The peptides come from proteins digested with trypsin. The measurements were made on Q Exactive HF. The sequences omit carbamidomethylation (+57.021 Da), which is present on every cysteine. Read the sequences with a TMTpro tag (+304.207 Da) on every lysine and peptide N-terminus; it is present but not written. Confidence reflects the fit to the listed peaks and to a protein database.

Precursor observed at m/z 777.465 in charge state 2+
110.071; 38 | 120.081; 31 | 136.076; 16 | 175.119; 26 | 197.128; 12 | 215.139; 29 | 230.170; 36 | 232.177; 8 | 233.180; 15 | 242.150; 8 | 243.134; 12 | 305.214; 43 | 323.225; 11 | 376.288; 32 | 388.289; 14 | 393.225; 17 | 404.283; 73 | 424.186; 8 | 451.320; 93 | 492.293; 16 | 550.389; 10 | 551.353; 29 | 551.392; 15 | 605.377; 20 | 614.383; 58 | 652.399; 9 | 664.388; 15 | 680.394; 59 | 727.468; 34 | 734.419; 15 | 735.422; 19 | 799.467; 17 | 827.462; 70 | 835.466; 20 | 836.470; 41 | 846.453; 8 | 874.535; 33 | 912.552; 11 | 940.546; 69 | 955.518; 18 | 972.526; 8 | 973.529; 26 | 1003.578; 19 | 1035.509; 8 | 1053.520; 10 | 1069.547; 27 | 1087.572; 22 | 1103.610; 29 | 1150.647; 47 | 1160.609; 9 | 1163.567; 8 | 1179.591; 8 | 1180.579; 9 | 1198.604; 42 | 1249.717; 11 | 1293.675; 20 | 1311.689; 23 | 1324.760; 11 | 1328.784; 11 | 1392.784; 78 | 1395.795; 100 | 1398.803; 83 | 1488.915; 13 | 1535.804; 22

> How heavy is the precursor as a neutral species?
1552.915 Da, where the mass equals 2 times (m/z − 1.00728).

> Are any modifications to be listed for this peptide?
Negative.

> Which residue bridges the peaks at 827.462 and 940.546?
Difference 113.084, in line with leucine or isoleucine (L/I) (residue mass 113.084).

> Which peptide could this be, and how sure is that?
VFEFLYK (confident, 99%)

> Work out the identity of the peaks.
120.081 -> immonium F, 136.076 -> immonium Y, 305.214 -> tag ion, 376.288 -> a1, 404.283 -> b1, 424.186 -> internal FEF, 451.320 -> y1, 551.353 -> b2, 614.383 -> y2, 652.399 -> a3, 680.394 -> b3, 727.468 -> y3, 799.467 -> a4, 827.462 -> b4, 874.535 -> y4, 912.552 -> a5, 940.546 -> b5, 1003.578 -> y5, 1103.610 -> b6, 1150.647 -> y6